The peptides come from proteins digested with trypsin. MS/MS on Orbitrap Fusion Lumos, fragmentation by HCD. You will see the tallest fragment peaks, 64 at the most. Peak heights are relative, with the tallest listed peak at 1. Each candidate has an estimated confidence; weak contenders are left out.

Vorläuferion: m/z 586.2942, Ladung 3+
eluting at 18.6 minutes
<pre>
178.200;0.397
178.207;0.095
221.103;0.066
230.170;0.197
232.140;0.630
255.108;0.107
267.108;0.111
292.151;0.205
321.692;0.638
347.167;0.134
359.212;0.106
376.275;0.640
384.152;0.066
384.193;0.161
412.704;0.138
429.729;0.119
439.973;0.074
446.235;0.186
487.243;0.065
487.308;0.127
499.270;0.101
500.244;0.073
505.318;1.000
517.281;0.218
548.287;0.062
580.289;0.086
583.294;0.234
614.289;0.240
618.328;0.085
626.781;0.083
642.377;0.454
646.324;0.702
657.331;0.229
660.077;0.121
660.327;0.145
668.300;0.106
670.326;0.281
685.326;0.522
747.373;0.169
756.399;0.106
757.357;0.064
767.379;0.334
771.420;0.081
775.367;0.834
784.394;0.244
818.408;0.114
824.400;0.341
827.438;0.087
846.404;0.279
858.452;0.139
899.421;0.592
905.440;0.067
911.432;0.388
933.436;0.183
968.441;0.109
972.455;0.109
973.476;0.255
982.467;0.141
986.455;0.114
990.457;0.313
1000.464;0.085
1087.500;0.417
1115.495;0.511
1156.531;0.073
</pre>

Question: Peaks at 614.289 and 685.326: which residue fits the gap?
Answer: They sit 71.037 apart, and that matches alanine (A) (residue mass 71.037).

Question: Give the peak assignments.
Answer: {"y1": 376.275, "y2": 505.318, "y3": 642.377, "y3 2+": 321.692, "y4": 771.420, "y5": 858.452, "y5 2+": 429.729, "y6": 973.476, "y6 2+": 487.243, "b4": 500.244, "b5": 614.289, "b6": 685.326, "b7": 784.394, "b8": 899.421, "b9": 986.455, "b10": 1115.495, "b11 2+": 626.781, "y2-H2O": 487.308, "b2-NH3": 255.108, "b3-NH3": 384.152, "b6-NH3": 668.300, "b9-H2O": 968.441, "a6": 657.331, "a7": 756.399, "a10": 1087.500, "precursor-H2O 3+": 580.289, "int EH": 267.108, "intact tag": 230.170}

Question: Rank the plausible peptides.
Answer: DREVNAVDSEHEK[+229.1629]
Probability correct: 99%

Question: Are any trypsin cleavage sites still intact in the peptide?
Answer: 1: after R2.

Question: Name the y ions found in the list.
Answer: y1, y2, y3, y4, y5 and y6.

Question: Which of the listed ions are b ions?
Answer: b4, b5, b6, b7, b8, b9, b10 and b11.